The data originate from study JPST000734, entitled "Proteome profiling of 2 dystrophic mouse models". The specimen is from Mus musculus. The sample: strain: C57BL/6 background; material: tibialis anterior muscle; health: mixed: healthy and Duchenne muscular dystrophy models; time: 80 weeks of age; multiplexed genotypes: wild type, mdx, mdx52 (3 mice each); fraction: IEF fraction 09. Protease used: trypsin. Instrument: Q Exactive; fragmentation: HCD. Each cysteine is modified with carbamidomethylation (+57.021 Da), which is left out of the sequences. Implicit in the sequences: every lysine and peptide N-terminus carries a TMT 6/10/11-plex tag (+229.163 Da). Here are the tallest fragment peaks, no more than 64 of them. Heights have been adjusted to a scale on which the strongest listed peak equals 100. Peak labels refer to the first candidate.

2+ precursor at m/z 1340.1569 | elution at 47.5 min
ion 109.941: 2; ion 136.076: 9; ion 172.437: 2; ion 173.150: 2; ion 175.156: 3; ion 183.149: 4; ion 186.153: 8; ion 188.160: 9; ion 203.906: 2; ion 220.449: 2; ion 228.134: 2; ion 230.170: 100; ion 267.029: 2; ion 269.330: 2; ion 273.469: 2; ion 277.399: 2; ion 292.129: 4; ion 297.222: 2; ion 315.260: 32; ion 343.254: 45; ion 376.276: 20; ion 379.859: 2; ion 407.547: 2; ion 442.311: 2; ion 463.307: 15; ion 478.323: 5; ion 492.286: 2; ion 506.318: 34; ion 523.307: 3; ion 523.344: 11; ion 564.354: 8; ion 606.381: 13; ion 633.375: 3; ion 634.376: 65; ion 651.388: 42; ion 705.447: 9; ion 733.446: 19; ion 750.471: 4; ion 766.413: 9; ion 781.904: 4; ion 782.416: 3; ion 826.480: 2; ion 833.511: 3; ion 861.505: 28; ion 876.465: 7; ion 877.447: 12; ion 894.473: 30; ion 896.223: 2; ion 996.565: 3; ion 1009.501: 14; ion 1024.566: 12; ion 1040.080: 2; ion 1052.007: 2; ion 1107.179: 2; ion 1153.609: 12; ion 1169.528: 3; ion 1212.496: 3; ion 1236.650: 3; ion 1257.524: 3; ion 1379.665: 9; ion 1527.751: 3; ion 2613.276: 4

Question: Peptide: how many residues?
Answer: Its length is 18 residues.

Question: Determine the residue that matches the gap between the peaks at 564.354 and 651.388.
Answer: Difference 87.034, in line with serine (S) (residue mass 87.032).

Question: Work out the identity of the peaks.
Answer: {"376.276": "y1 +K", "463.307": "y2 +S", "564.354": "y3 +T", "651.388": "y4 +S", "766.413": "y5 +D", "894.473": "y6 +Q", "1009.501": "y7 +D", "1169.528": "y8 +C", "1379.665": "y10 +PL", "343.254": "b1 +L", "506.318": "b2 +Y", "634.376": "b3 +Q", "733.446": "b4 +V", "861.505": "b5 +Q", "1024.566": "b6 +Y", "1153.609": "b7 +E", "633.375": "y4-H2O", "876.465": "y6-H2O", "877.447": "y6-NH3", "1236.650": "b8-CH4SO", "315.260": "a1", "478.323": "a2", "606.381": "a3", "705.447": "a4", "833.511": "a5", "996.565": "a6", "228.134": "internal QV", "292.129": "internal YQ", "136.076": "Y immonium", "230.170": "whole tag"}

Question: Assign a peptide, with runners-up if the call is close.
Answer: LYQVQYEM[+15.9949]PLCDQDSTSK, probability 0.99

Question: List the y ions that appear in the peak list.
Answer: y1, y2, y3, y4, y5, y6, y7, y8 and y10.

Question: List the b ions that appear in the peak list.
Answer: b1, b2, b3, b4, b5, b6 and b7.

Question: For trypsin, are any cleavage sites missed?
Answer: No missed sites.

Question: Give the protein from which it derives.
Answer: Synaptophysin-like protein 2 (Sypl2, O89104), residues 86 to 103.